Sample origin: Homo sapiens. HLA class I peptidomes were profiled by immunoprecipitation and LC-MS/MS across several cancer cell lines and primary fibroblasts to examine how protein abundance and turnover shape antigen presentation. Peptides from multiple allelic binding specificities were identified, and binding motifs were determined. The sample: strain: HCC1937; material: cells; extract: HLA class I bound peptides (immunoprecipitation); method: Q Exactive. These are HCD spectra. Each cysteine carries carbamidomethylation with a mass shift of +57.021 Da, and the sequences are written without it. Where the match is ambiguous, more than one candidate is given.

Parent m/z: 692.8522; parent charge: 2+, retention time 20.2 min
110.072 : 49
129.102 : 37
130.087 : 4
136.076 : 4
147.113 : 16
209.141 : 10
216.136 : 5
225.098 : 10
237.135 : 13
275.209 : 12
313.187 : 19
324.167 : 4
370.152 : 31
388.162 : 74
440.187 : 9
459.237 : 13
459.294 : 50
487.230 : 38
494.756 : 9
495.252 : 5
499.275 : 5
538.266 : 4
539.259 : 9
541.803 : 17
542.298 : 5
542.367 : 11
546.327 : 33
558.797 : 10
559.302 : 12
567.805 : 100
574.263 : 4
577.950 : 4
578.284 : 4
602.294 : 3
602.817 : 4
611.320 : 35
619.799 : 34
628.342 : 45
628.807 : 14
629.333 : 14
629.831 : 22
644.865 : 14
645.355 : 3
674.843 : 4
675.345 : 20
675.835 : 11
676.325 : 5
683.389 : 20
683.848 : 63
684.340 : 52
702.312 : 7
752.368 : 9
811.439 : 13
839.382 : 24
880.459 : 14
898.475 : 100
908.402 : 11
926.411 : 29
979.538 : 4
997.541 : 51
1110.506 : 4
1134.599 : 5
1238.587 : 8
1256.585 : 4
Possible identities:
1. YSHVSQHSPSKK (very high)
PTMs: none
Formula: C60H93N19O19
Theoretical neutral mass: 1383.6895 Da
Matched intensity: 81%
Cleavages seen: 10 of 11
From protein: Protein RRP5 homolog (PDCD11, Q14690)
Identified fragments:
ion	m/z
y1	147.113
y2	275.209
y4	459.294
y5	546.327
y6	683.389
y7	811.439
y8	898.475
y9	997.541
y9^2	499.275
y10	1134.599
y10^2	567.805
y11^2	611.320
b3	388.162
b4	487.230
b5	574.263
b6	702.312
b7	839.382
b8	926.411
b10	1110.506
b11	1238.587
b11^2	619.799
y1-18	129.102
y1-17	130.087
y8-18	880.459
y9-18	979.538
y10-18^2	558.797
y11-17^2	602.817
b3-18	370.152
b8-18	908.402
a4	459.237
precursor-18^2	683.848
precursor-17^2	684.340
int HV-28	209.141
int SK	216.136
int SH	225.098
int HV	237.135
int PSK	313.187
int SHV	324.167
int SQHS	440.187
imm H	110.072
imm Y	136.076
y10-18^2 M+1	559.302